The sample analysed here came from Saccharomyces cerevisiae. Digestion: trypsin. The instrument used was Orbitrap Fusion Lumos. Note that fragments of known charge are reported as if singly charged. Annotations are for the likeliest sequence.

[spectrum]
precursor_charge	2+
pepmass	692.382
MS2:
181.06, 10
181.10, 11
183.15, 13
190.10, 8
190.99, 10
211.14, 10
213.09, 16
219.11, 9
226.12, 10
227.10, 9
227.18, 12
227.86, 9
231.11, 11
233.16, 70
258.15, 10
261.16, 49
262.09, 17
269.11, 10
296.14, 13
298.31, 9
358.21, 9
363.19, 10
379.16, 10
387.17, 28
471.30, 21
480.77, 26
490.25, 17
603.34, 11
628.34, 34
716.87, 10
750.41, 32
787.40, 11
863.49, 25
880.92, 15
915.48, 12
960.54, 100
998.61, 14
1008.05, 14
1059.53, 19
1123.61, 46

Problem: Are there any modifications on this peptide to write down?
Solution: No reportable modification.

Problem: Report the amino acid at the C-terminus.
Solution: Residue: lysine (K).

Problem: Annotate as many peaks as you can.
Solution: 490.25 = y4 | 603.34 = y5 +L | 750.41 = y6 +F | 863.49 = y7 +I | 960.54 = y8 +P | 480.77 = y8^2 | 1123.61 = y9 +Y | 261.16 = b2 +FL | 233.16 = a2 | 183.15 = int. PI-CO | 211.14 = int. PI | 227.18 = int. LL | 358.21 = int. PIF | 471.30 = int. PIFL

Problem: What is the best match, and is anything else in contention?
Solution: FLYPIFLLDDK
Est. probability: 0.99
Runners-up: none in contention

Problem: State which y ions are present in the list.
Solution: y4, y5, y6, y7, y8 and y9.

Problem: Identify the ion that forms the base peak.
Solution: The signal at m/z 960.54 is annotated y8: the last 8 residues (PIFLLDDK), charge 1+.

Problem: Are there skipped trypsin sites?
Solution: No missed sites.

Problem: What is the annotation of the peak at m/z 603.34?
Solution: mz=603.34; ion=y5; description=the last 5 residues (LLDDK), charge 1+